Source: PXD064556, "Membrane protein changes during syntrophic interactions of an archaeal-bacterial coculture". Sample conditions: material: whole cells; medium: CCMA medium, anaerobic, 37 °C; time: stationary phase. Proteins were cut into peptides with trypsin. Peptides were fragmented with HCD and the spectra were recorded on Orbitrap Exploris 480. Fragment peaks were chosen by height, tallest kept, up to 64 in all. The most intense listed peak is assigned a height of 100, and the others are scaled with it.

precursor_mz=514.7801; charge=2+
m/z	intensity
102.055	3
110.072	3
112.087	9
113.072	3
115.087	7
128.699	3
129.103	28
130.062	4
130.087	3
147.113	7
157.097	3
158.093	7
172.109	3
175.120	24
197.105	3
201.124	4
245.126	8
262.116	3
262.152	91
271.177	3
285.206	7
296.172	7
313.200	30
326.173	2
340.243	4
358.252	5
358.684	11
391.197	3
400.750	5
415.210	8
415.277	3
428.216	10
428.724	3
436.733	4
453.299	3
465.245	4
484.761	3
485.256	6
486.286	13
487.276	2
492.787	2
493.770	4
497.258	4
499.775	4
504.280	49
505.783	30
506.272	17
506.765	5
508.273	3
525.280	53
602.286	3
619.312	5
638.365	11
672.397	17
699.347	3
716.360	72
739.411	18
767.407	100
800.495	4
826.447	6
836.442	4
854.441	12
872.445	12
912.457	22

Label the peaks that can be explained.
767.41 = b7+; 262.15 = y2+; 716.36 = y6+; 525.28 = b5+; 504.28 = y4+; 313.20 = b3+; 129.10 = a2+; 175.12 = y1+; 912.46 = y8-NH3+; 739.41 = a7+; 854.44 = b8+; 638.37 = b6+; 358.68 = y6++; 112.09 = Imm-R-NH3; 245.13 = y2-NH3+; 296.17 = b3-NH3+; 158.09 = y1-NH3+; 285.21 = a3+; 826.45 = a8+; 619.31 = y5+; 465.25 = y8++; 436.73 = y7++; 391.20 = y3+; 102.06 = Imm-E; 602.29 = y5-NH3+; 157.10 = b2+; 326.17 = PDL internal

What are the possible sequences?
VGRPDLESR
Est. probability: 99%